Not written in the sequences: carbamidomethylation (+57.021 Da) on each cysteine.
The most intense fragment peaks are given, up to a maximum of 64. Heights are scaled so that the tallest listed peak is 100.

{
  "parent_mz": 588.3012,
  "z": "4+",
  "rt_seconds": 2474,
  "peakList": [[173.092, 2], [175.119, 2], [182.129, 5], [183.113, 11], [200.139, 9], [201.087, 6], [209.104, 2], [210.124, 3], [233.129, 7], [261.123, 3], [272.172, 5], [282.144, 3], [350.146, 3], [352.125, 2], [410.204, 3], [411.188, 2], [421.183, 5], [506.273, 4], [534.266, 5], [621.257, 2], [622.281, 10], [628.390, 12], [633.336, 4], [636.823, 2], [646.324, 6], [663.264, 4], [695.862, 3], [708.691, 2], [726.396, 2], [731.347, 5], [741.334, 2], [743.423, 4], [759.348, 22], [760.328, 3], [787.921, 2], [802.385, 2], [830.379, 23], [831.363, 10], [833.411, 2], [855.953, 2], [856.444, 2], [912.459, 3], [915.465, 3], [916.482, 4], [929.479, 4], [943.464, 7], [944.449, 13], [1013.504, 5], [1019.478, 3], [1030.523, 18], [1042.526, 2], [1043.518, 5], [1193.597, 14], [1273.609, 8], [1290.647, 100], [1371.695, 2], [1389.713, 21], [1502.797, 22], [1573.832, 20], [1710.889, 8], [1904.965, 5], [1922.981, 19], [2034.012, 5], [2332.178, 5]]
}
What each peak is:
m/z 175.119: y1
m/z 272.172: y2
m/z 628.390: y5
m/z 743.423: y6
m/z 929.479: y8
m/z 1030.523: y9
m/z 1193.597: y10
m/z 1290.647: y11
m/z 1389.713: y12
m/z 1502.797: y13
m/z 1573.832: y14
m/z 1710.889: y15
m/z 855.953: y15++
m/z 1922.981: y17
m/z 726.396: y6-NH3
m/z 912.459: y8-NH3
m/z 1013.504: y9-NH3
m/z 1273.609: y11-NH3
m/z 636.823: y11-H2O++
m/z 1371.695: y12-H2O
m/z 1904.965: y17-H2O
m/z 2034.012: y18-H2O
m/z 210.124: b2-H2O
m/z 282.144: b3-NH3
m/z 410.204: b4-H2O
m/z 411.188: b4-NH3
m/z 622.281: b6-H2O
m/z 759.348: b7-H2O
m/z 760.328: b7-NH3
m/z 830.379: b8-H2O
m/z 831.363: b8-NH3
m/z 943.464: b9-H2O
m/z 944.449: b9-NH3
m/z 1042.526: b10-H2O
m/z 1043.518: b10-NH3
m/z 731.347: b14-NH3++
m/z 200.139: a2
m/z 173.092: internal-AE-CO
m/z 201.087: internal-AE
m/z 209.104: internal-HA
m/z 233.129: internal-PY-CO
m/z 261.123: internal-PY
m/z 350.146: internal-PDH
m/z 421.183: internal-PDHA
m/z 534.266: internal-PDHAI
m/z 633.336: internal-PDHAIV
m/z 663.264: internal-PYTGED
Sequence: QVAEPDHAIVPYTGEDLSRPR
Confidence: 99%
Not ruled out: none
Mass error: +1.9 ppm; Intensity explained: 88%; Backbone bonds with an ion: 13 of 20; Taxon: Sordaria macrospora; Measured neutral mass: 2349.176 Da; Stretches of unproven order: Q1-E4, P5-D6, G14-E15, L17-R19

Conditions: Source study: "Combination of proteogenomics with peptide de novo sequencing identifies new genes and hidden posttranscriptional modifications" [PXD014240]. The sample material stems from Sordaria macrospora. Experimental condition: strain: R19027 (wild type); genotype: wild type; genome: PRJNA391581; material: mycelium; time: 7 days; medium: BMM liquid medium; method: trypsin digestion, pH 8. The proteins underwent trypsin digestion.